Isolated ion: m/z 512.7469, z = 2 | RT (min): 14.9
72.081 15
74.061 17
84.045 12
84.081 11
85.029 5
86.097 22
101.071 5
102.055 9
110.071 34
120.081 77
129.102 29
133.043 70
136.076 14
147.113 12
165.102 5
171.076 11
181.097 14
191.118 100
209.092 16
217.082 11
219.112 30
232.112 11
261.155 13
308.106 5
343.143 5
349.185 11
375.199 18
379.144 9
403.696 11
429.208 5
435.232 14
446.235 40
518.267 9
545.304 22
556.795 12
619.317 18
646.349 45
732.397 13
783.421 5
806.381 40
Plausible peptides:
  AFC[Carbamidomethyl]TVANNK [0.99]
Modifications: carbamidomethylation on C3
Precursor mass error: -1.5 ppm
Explained intensity: 69%
Cleavages seen: 7 of 8
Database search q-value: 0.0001
Source protein: Uncharacterized protein (NEZAVI_LOCUS5859, A0A9P0H558)
Species: Nezara viridula
Fragment assignments:
72.081	V immonium
74.061	T immonium
84.081	K-NH3 immonium
120.081	F immonium
129.102	y1-H2O
133.043	C(cam) immonium
147.113	y1
191.118	a2
219.112	b2
261.155	y2
308.106	int FC[Carbamidomethyl]
375.199	y3
379.144	b3
403.696	y7(2+)
429.208	y4-NH3
446.235	y4
545.304	y5
646.349	y6
806.381	y7

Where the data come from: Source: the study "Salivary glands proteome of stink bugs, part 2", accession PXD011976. Organism of origin: Nezara viridula. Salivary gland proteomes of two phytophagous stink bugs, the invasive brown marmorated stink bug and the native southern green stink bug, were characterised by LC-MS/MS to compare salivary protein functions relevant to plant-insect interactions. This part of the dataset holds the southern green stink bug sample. Experimental condition: material: salivary glands; sex and stage: mature female; extract: soluble protein extract, trypsin digest. The enzyme used for digestion was trypsin. Instrument for these spectra: Q Exactive Plus.